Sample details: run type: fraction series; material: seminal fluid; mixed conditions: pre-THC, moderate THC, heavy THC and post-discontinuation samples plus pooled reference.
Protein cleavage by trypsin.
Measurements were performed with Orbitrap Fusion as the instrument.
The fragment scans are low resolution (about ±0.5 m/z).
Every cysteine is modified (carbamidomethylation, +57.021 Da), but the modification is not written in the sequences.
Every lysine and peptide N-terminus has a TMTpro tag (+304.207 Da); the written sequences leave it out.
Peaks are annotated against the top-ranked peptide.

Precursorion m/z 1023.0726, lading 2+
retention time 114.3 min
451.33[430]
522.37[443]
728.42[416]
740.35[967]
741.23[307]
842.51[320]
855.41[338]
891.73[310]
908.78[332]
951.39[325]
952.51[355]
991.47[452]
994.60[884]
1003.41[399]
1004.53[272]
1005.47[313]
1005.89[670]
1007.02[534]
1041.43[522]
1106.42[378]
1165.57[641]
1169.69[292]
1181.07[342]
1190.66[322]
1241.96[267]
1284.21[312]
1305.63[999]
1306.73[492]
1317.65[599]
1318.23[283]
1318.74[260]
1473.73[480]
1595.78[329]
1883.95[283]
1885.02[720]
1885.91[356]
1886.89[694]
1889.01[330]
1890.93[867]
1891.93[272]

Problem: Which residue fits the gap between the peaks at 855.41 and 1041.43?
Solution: Taking the difference yields 186.02, in agreement with tryptophan (W), residue mass 186.08.

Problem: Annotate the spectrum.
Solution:
451.33: y1 +K
522.37: y2 +A
740.35: y4 +AF
855.41: y5 +D
1041.43: y6 +W
1317.65: y8 +FE
1473.73: y10 +GV
842.51: y12²⁺ +PL
728.42: b5
1190.66: b8 +FEW
1305.63: b9 +D
741.23: y4 13C
1306.73: b9 13C

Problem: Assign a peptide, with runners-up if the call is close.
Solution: GPLGVFEWDAFAK (prob. 0.99)

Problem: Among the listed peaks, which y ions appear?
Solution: y1, y2, y4, y5, y6, y8, y10 and y12.

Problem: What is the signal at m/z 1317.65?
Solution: m/z 1317.65 is assigned as y8, that is, the last 8 residues (FEWDAFAK), charge 1+.